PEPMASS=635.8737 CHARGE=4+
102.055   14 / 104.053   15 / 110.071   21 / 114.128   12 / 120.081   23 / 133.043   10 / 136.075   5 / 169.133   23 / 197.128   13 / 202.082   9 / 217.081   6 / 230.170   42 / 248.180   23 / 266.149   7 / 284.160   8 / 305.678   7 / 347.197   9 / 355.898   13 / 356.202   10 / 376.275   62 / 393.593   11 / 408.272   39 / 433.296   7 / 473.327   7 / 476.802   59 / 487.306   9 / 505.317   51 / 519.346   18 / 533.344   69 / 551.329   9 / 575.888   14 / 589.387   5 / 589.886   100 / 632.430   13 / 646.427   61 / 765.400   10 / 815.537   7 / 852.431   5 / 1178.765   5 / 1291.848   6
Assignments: 589.886 (b6(2+)) | 533.344 (b5(2+)) | 376.275 (y1) | 646.427 (b7(2+)) | 476.802 (b4(2+)) | 505.317 (y2) | 230.170 (tag ion) | 408.272 (b3(2+)) | 169.133 (internal-PV-28) | 110.071 (immonium H) | 104.053 (immonium M) | 102.055 (immonium E) | 197.128 (internal-PV) | 355.898 (b5(3+)) | 393.593 (b6(3+)) | 765.400 (y4) | 202.082 (internal-SN) | 487.306 (y2-18) | 284.160 (internal-PVS) | 266.149 (internal-PVS-18) | 815.537 (b3) | 217.081 (internal-SE) | 1291.848 (b7) | 852.431 (y5) | 1178.765 (b6)
Top hit: (tmt)-LK(tmt)DHLLIPVSNSEMEK(tmt) (0.99)
Calculated monoisotopic mass: 2539.4652 Da
Matched intensity: 79%
Organism: Mus musculus

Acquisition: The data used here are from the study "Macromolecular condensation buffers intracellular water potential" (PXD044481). This one is from Mus musculus. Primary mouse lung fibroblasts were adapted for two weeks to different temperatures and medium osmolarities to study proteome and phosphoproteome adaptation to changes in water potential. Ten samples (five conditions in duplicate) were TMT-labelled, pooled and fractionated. The protease used was trypsin. Instrument: Q Exactive (fragmentation by HCD).